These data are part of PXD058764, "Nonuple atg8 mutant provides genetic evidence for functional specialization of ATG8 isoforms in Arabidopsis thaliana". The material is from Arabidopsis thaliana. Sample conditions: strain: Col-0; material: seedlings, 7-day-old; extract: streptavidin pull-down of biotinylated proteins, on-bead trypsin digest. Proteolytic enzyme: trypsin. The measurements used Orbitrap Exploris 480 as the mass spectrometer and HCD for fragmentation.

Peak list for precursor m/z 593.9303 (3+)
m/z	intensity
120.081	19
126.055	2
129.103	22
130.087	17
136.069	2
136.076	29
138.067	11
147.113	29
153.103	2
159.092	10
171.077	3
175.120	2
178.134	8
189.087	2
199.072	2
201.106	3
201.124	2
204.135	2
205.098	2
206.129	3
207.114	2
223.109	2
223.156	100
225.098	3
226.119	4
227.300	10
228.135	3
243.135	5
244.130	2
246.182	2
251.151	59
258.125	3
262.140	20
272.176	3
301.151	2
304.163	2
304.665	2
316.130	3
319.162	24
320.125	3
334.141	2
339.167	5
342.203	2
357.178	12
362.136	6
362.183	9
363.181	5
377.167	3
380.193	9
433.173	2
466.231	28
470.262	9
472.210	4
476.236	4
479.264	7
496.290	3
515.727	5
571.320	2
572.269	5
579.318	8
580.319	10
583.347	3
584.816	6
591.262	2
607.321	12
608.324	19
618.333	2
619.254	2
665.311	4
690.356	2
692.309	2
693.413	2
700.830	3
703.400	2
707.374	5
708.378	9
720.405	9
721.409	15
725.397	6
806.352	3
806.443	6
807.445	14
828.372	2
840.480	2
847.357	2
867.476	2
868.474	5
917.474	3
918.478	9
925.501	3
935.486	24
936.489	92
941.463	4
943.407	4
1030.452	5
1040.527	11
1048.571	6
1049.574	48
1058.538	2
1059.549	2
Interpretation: ESYAWLSHNTDVDDK (very high)
Bond coverage: 12 of 14; Measured neutral mass: 1778.769 Da; Order not shown by the fragments: E1-Y3
What each peak is: {"136.076": "Imm-Y", "147.113": "y1", "129.103": "y1-H2O", "262.140": "y2", "130.087": "y1-NH3", "159.092": "Imm-W", "362.136": "b3-H2O", "1030.452": "y9", "515.727": "y9^2", "572.269": "y10^2", "472.210": "y8^2", "665.311": "y11^2", "943.407": "y8", "476.236": "y4", "377.167": "y3", "806.352": "y7", "700.830": "y12^2", "433.173": "b4-H2O", "189.087": "y3^2", "692.309": "y6", "244.130": "y2-H2O", "591.262": "y5", "199.072": "b2-H2O", "619.254": "b5-H2O"}